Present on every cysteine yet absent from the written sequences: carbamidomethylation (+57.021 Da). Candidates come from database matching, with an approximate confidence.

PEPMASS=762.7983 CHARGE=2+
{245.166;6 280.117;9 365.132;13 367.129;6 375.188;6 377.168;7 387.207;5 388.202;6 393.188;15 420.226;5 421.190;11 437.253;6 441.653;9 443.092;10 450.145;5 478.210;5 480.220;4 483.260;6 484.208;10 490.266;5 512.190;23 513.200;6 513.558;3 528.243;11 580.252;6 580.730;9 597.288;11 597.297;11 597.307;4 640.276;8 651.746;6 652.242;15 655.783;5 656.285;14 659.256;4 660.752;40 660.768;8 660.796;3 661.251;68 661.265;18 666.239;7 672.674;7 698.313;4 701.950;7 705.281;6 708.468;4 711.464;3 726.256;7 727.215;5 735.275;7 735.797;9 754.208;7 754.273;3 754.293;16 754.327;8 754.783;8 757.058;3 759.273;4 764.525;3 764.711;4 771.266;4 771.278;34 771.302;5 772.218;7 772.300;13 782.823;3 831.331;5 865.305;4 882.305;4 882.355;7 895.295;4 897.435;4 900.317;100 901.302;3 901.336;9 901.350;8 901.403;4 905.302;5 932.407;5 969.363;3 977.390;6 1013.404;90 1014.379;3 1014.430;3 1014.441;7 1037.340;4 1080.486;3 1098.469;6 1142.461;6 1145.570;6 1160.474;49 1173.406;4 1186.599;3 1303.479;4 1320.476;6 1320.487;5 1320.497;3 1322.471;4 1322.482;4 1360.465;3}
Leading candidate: GFCFLEY(+79.97)EDHK (99%)
Mods: phosphorylation on Y7
Molecular formula: C66H90N15O23PS
Calculated monoisotopic mass: 1523.5792 Da
Share of listed intensity explained: 42%
Backbone bonds with an ion: 6 of 10
Neutral mass: 1523.582 Da
Ions assigned:
365.132 → b3
421.190 → internal CFL
441.653 → y6-H2O++
512.190 → b4
528.243 → y4
580.730 → y8++
651.746 → y9-H2O++
652.242 → y9-NH3++
660.752 → y9++
754.293 → prec-NH3++
754.327 → b6
771.266 → y5
882.305 → y6-H2O
900.317 → y6
1013.404 → y7
1142.461 → y8-H2O
1160.474 → y8
1303.479 → y9-NH3
1320.497 → y9
1360.465 → b10-H2O

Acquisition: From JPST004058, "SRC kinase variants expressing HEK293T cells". The material is from Homo sapiens. The sample: strain: HEK293T; material: cell lysate; extract: TiO2 phosphopeptide enrichment. Protein cleavage by trypsin.